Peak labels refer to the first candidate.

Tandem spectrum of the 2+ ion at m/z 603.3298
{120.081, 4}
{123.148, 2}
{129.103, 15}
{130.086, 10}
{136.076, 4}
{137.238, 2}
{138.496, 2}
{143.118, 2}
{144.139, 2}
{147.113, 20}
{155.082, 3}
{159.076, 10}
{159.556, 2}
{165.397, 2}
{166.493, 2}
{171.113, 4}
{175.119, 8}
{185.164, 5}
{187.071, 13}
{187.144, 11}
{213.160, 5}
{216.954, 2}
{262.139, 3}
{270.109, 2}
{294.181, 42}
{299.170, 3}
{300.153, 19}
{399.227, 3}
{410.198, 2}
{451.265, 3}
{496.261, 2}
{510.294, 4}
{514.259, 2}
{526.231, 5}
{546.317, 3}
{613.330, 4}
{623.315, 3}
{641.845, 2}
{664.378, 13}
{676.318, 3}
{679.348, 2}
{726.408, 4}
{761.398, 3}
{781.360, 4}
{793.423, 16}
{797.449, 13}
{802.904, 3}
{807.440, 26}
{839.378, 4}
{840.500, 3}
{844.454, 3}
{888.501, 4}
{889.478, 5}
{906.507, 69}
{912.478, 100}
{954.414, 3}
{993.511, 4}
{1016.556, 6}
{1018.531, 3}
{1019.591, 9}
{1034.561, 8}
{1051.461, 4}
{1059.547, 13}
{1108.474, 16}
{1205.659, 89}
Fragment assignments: 120.081 = imm F, 129.103 = y1-H2O, 130.086 = y1-NH3, 147.113 = y1, 159.076 = a2, 185.164 = internal LV-CO, 187.071 = b2, 213.160 = internal LV, 294.181 = y2, 300.153 = b3, 399.227 = b4, 510.294 = y8²⁺, 514.259 = internal LRED, 797.449 = b7, 807.440 = y6, 888.501 = y7-H2O, 889.478 = y7-NH3, 906.507 = y7, 912.478 = b8, 1019.591 = y8, 1059.547 = b9, 1205.659 = parent
Possible sequences:
1. DALVLREDFK | 0.99
PTMs: none
Chemical formula: C54H88N14O17
Calculated mass: 1204.6452 Da
Precursor mass error: -0.1 ppm
Backbone bonds with an ion: 6 of 9

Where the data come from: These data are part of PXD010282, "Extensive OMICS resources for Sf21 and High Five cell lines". Species listed for the study: Spodoptera frugiperda and Trichoplusia ni. Recorded for this sample: strain: High Five; material: cells; extract: tryptic peptides, high pH reversed-phase prefractionated; method: MaxQuant Andromeda peak list, HCD FTMS. The protein sample was treated with trypsin for digestion. Processing: isotope clusters collapsed and converted to charge 1; other peaks left as measured.